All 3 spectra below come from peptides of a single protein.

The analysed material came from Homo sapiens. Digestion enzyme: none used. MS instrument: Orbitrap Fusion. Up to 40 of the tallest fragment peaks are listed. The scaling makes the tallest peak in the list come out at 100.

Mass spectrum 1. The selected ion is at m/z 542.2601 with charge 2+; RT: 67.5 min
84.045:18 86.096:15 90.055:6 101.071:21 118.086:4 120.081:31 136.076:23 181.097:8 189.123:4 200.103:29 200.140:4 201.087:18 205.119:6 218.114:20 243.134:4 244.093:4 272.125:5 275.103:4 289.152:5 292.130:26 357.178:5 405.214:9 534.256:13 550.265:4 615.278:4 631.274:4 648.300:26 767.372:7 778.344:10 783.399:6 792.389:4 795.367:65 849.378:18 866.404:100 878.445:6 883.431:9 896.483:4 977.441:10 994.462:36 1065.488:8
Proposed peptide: YQIENFAQA
Chance of being right: 99%
Competing matches: none close
Peak annotations: 90.06 is y1, 218.11 is y2, 289.15 is y3, 550.27 is y5, 792.39 is y7, 292.13 is b2, 405.21 is b3, 534.26 is b4, 648.30 is b5, 795.37 is b6, 866.40 is b7, 994.46 is b8, 200.10 is y2-H2O, 201.09 is y2-NH3, 272.13 is y3-NH3, 275.10 is b2-NH3, 631.27 is b5-NH3, 778.34 is b6-NH3, 849.38 is b7-NH3, 977.44 is b8-NH3, 767.37 is a6, 243.13 is IE internal, 244.09 is EN internal, 357.18 is IEN internal, 84.05 is immonium E-H2O, 86.10 is immonium L/I, 101.07 is immonium Q, 120.08 is immonium F, 136.08 is immonium Y

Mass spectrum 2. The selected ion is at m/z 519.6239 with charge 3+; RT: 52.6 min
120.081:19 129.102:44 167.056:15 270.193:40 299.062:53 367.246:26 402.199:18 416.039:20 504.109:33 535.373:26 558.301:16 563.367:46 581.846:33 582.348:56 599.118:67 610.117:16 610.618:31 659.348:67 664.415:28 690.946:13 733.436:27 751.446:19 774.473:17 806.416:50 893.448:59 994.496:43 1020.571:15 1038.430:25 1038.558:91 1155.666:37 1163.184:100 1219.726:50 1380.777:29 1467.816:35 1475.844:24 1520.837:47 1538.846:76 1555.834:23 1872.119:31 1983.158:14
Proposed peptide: RLPPVTSFTRPAGSA
Chance of being right: 99%
Competing matches: none close
Peak annotations: 402.20 is y5, 558.30 is y6, 659.35 is y7, 806.42 is y8, 893.45 is y9, 994.50 is y10, 270.19 is b2, 367.25 is b3, 563.37 is b5, 664.42 is b6, 751.45 is b7, 1155.67 is b10, 1380.78 is b13, 1467.82 is b14, 733.44 is b7-H2O, 535.37 is a5, 120.08 is immonium F

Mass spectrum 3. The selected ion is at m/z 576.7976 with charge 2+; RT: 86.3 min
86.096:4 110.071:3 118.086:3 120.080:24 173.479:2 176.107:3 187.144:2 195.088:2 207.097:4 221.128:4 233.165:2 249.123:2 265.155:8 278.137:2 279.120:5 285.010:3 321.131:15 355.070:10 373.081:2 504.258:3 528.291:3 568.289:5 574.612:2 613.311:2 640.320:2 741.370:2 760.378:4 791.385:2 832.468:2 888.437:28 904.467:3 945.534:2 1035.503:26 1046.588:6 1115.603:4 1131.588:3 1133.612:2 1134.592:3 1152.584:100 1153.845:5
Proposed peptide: FTLGHGFQFV
Chance of being right: 99%
Competing matches: none close
Peak annotations: 118.09 is y1, 265.16 is y2, 791.39 is y7, 904.47 is y8, 249.12 is b2, 613.31 is b6, 760.38 is b7, 888.44 is b8, 1035.50 is b9, 221.13 is a2, 1152.58 is precursor, 86.10 is immonium L/I, 110.07 is immonium H, 120.08 is immonium F

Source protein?
Zinc finger protein 281 (ZNF281, Q9Y2X9).

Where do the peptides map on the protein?
RLPPVTSFTRPAGSA (56-70), FTLGHGFQFV (684-693), YQIENFAQA (826-834).

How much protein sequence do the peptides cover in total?
They account for 34 of the protein's 895 residues (4%).